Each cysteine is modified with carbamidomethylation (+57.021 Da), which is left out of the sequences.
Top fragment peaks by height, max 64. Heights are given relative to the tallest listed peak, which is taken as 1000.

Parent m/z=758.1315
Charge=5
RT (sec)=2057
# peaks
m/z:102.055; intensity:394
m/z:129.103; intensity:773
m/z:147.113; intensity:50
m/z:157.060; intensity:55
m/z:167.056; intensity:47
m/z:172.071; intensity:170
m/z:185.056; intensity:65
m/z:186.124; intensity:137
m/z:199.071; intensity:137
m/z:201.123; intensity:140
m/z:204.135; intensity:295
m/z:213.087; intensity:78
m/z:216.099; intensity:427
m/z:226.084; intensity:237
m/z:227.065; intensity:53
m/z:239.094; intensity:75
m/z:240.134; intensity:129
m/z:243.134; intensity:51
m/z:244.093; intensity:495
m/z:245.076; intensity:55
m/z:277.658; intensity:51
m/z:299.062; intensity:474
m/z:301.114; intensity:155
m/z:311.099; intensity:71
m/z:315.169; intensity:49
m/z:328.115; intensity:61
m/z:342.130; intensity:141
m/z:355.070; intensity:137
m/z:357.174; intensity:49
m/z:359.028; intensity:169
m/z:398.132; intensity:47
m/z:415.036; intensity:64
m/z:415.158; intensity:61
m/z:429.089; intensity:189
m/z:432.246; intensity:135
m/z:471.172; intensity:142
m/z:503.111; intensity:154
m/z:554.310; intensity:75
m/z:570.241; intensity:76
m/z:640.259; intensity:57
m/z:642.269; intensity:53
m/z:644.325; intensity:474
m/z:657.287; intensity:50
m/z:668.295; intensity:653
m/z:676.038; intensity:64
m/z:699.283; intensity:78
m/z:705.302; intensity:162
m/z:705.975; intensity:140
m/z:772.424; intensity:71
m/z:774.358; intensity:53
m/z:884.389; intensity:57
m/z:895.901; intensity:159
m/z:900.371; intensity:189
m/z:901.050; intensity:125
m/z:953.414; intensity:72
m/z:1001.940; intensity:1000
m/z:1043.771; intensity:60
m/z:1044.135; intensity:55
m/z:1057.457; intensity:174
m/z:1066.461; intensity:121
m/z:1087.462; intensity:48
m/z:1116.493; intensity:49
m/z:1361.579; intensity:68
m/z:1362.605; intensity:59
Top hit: NEGNLENEGKPEDEVEPDDEGKSDEEEKPDVEGK picked at isotope +1 (90%)
Modified residues: none
Formula: C153H237N41O71
Theoretical neutral mass: 3784.6195 Da
Share of listed intensity explained: 73%
Bonds covered: 15 of 33
From protein: Transcription elongation factor A protein-like 3 (TCEAL3, Q969E4)
Organism: Homo sapiens
Residues the ladder does not order: N1-E2, L5-E6, N7-E8, G9-K10, P11-V15, D19-E27, P29-D30, V31-E32
Peak annotations: 102.055 = E immonium | 129.103 = y1-H2O | 147.113 = y1 | 172.071 = internal-GN | 186.124 = y2-H2O | 204.135 = y2 | 213.087 = internal-PD | 216.099 = a2 | 226.084 = b2-H2O | 227.065 = b2-NH3 | 243.134 = internal-LE | 244.093 = b2 | 245.076 = internal-ED | 301.114 = b3 | 315.169 = y3-H2O | 328.115 = internal-PDD | 342.130 = internal-PED | 398.132 = b4-NH3 | 415.158 = b4 | 432.246 = y4 | 471.172 = internal-PEDE | 570.241 = internal-PEDEV | 640.259 = b6-NH3 | 642.269 = internal-PDDEGK | 644.325 = y6 | 657.287 = b6 | 668.295 = y18 3+ | 699.283 = internal-PEDEVE | 705.302 = b13-NH3 2+ | 772.424 = y7 | 895.901 = y16 2+ | 900.371 = b8 | 901.050 = y24 3+ | 953.414 = y17 2+ | 1001.940 = y18 2+ | 1057.457 = y19-H2O 2+ | 1066.461 = y19 2+

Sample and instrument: The sample derives from Homo sapiens. Recorded for this sample: material: kidney tissue; method: LC-MS/MS, Q Exactive HF. enzyme=trypsin. Fragmentation = HCD.